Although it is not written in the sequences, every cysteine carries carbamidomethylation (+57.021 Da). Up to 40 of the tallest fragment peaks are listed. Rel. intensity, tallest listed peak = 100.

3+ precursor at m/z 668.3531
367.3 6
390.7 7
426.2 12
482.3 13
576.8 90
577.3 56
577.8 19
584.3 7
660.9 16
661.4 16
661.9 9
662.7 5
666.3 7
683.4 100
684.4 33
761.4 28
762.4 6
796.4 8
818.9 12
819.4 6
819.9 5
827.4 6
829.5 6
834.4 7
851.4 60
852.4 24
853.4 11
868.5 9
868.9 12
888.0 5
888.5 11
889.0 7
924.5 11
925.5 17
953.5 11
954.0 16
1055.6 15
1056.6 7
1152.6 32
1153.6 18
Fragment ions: y7+ (829.5) | y9+ (1055.6) | y10+ (1152.6) | y10++ (576.8) | y12++ (660.9) | y14++ (761.4) | y15++ (818.9) | y16++ (868.5) | y17++ (925.5) | y18++ (953.5) | b4+ (367.3) | b5+ (482.3) | b7+ (683.4) | b8++ (390.7) | b9+ (851.4) | b9++ (426.2) | b17++ (888.0) | b7-NH3+ (666.3) | b9-NH3+ (834.4) | b7+ iso1 (684.4) | b9+ iso1 (852.4) | y9+ iso1 (1056.6) | y10+ iso1 (1153.6)
Match: PGLVDSNPAPPESQEKKPL - confident
PTMs: none; Molecular formula: C88H143N23O30; Intensity explained: 72%; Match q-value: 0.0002; Observed mass: 2002.037 Da

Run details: Organism(s): Homo sapiens. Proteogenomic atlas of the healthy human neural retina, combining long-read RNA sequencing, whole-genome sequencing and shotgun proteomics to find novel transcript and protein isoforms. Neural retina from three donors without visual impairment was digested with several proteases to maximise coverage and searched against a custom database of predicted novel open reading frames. Conditions of this sample: material: neural retina; clinical group: healthy (no visual impairment). The protein sample was treated with chymotrypsin for digestion. Instrument | timsTOF Pro 2. Low-resolution MS/MS; allow 0.5 m/z on fragment masses.